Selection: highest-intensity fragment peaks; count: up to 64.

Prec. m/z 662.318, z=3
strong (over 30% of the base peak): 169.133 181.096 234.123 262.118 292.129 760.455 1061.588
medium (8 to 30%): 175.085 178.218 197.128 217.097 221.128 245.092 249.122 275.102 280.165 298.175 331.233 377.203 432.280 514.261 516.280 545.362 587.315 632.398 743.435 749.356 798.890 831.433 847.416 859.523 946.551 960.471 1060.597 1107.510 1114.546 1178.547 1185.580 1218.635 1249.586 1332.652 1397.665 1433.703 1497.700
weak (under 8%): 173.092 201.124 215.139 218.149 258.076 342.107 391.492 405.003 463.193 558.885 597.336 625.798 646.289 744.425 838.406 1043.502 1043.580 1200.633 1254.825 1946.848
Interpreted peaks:
292.129  b2
298.175  int. PVT
1249.586  y11
749.356  y13(2+)
1114.546  y10-CH4SO
275.102  b2-NH3
831.433  y7
847.416  y15(2+)
960.471  y8
1178.547  y10
514.261  y4
249.122  y4-NH3(2+)
1433.703  y13-CH4SO
798.890  y14(2+)
516.280  int. PVTFA
1107.510  y9
1497.700  y13
1332.652  y12-CH4SO
377.203  y3
280.165  int. PVT-H2O
587.315  int. PVTFAA
1185.580  y11-CH4SO
838.406  y15-H2O(2+)
Candidates, best first: {"YQPVTFAAM[Oxidation]EGIFHTEK": "99%"}
Theoretical neutral mass: 1983.9400 Da
Bond coverage: 10 of 16
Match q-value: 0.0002
Protein match: Cytochrome bd ubiquinol oxidase, subunit I (Fjoh_4879, A5FA90)
Residues: 261-277
Protein's organism: Flavobacterium johnsoniae
Measured neutral mass: 1983.932 Da
Order taken from the database: Y1-Q2, T5-F6, G11-F13, T15-K17
Looks chimeric with: NFNSVQSITLAK (2+), giving y2 218.149, b2 262.118, y3 331.233, y4 432.280, b4 463.193, y5 545.362, y6 632.398, y7 760.455, y8 859.523, y9 946.551, y10 1060.597

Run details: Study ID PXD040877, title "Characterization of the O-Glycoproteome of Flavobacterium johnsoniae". The specimen is from Flavobacterium johnsoniae UW101. The sample: strain: UW101; extract: SDS-PAGE gel bands, trypsin digest. The peptides come from proteins digested with trypsin. MS/MS acquired on Orbitrap Fusion Lumos.